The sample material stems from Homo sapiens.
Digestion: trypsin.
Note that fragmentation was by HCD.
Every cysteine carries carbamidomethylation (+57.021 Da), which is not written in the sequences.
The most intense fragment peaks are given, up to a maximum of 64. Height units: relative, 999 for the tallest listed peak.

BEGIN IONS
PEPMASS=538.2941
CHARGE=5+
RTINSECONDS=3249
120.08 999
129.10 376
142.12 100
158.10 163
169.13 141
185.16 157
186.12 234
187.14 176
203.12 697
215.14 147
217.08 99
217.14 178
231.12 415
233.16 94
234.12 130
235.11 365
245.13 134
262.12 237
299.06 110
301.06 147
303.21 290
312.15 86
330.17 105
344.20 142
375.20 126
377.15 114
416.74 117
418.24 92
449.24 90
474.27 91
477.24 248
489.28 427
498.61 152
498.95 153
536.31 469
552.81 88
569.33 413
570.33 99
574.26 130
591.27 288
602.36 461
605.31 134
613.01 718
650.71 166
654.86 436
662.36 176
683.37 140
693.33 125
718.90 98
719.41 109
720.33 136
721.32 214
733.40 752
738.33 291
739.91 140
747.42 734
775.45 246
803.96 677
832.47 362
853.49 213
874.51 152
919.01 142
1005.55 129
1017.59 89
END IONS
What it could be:
1. LTDFNFLMVLGKGSFGKVMLADRK | firm
Modified residues: none | Calculated monoisotopic mass: 2686.4339 Da | Precursor error: +0.1 ppm | Matched intensity: 80% | Protein match: Protein kinase C alpha type (PRKCA, P17252) | Protein positions: 336-359 | Neutral mass: 2686.434 Da | Order taken from the database: L1-T2, F4-N5, G13-F15, G16-K17, R23-K24
Peaks accounted for: imm(F) (120.08); y1-18 (129.10); int GK (186.12); a2 (187.14); int MV-28 (203.12); b2 (215.14); int LM-28 (217.14); int MV (231.12); int FN-28 (234.12); int SF (235.11); int LM (245.13); int FN (262.12); y2 (303.21); b3-18 (312.15); b3 (330.17); int LMV (344.20); int NFL (375.20); int DFN (377.15); y7^2 (416.74); y3 (418.24); y4 (489.28); y14^3 (498.61); y14^3 iso1 (498.95); y15^3 (536.31); y16^3 (569.33); b5-17 (574.26); b5 (591.27); y5 (602.36); y17^3 (613.01); y18^3 (650.71); y12^2 (654.86); y13^2 (718.90); y13^2 iso1 (719.41); b6-18 (720.33); b6-17 (721.32); y6 (733.40); y14^2 (747.42); y15^2 (803.96); y7 (832.47); y16^2 (853.49); y17^2 (919.01); y9 (1017.59)